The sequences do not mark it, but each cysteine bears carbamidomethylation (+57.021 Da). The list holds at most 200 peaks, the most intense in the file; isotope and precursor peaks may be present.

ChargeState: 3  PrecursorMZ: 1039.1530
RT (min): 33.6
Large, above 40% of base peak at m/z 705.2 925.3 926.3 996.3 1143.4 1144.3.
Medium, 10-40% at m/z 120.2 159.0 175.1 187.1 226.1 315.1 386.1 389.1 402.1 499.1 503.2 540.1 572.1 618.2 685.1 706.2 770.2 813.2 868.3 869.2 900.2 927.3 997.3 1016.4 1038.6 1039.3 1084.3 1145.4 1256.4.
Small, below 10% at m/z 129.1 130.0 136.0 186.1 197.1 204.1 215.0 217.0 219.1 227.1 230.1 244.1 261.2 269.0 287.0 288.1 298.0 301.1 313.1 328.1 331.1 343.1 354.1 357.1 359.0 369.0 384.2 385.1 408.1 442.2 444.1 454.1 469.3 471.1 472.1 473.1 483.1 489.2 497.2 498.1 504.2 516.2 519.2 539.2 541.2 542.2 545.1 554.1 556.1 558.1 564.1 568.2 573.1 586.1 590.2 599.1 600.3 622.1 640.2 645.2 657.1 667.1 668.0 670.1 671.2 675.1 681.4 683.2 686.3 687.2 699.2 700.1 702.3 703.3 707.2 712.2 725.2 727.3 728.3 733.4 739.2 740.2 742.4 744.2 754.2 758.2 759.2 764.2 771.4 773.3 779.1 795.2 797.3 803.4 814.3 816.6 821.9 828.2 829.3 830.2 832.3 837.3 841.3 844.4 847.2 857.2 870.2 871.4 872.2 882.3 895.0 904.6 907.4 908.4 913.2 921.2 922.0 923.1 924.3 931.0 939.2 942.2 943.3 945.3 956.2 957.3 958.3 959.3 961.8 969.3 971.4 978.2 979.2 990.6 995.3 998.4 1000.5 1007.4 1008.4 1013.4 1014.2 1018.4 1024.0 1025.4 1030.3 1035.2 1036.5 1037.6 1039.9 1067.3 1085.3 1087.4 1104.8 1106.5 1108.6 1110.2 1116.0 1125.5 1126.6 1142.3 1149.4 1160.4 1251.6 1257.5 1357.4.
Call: ADQPQCLSLAWSTDGQTLFAGYSDNTIR
Estimated confidence: secure
Formula: C134H203N37O47S; Calculated mass: 3114.4353 Da; Precursor mass error: +0.6 ppm; Bond coverage: 19 of 27
Ion assignments:
925.3 y8
996.3 y9
1143.4 y10
926.3 y8+i
1144.3 y10+i
705.2 y6
997.3 y9+i
503.2 y4
868.3 y7
1084.3 b10
869.2 y7+i
175.1 y1
159.0 imm. W
813.2 b7
618.2 y5
572.1 y10²⁺
315.1 b3
706.2 y6+i
540.1 b5
1016.4 y18²⁺
1256.4 y11
900.2 b8
187.1 b2
389.1 y3
1085.3 b10+i
1007.4 y18-H2O²⁺
700.1 b6
288.1 y2
814.3 b7+i
1013.4 b9
504.2 y4+i
1257.5 y11+i
136.0 imm. Y
287.0 a3
541.2 b5+i

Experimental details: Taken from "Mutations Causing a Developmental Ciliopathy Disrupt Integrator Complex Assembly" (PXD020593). The study's record names Drosophila melanogaster and Homo sapiens. Conditions of this sample: strain: S2. Proteins were subjected to digestion with trypsin. Instrument used: Orbitrap Fusion. Fragment m/z values are accurate only to about 0.5.